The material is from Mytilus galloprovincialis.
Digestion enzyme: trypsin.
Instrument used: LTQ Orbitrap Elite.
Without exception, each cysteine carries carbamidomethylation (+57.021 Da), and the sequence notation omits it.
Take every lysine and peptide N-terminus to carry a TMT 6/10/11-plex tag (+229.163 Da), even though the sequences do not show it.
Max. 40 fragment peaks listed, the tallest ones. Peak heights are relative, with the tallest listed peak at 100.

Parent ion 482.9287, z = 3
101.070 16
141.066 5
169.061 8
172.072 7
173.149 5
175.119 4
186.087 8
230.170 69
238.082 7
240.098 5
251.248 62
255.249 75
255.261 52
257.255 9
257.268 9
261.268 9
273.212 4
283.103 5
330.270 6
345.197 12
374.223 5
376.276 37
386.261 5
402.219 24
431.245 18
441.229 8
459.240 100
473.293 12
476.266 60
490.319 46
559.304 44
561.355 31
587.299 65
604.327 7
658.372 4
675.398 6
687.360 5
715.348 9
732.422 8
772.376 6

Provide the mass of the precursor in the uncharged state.
1445.764 Da; that is (m/z − 1.00728) times 3.

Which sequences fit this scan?
  DGGQQGNANK (very high)

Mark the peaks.
  101.070 imm. Q
  172.072 internal GN
  186.087 internal GQ
  230.170 tag ion
  345.197 b1
  374.223 a2
  376.276 y1
  402.219 b2
  431.245 a3
  441.229 b3-H2O
  459.240 b3
  473.293 y2-NH3
  490.319 y2
  559.304 a4
  561.355 y3
  587.299 b4
  658.372 y4-NH3
  675.398 y4
  732.422 y5
  772.376 b6

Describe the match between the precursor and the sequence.
m/z (calc) = 482.9282; error = +1.0 ppm.

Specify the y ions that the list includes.
y1, y2, y3, y4 and y5.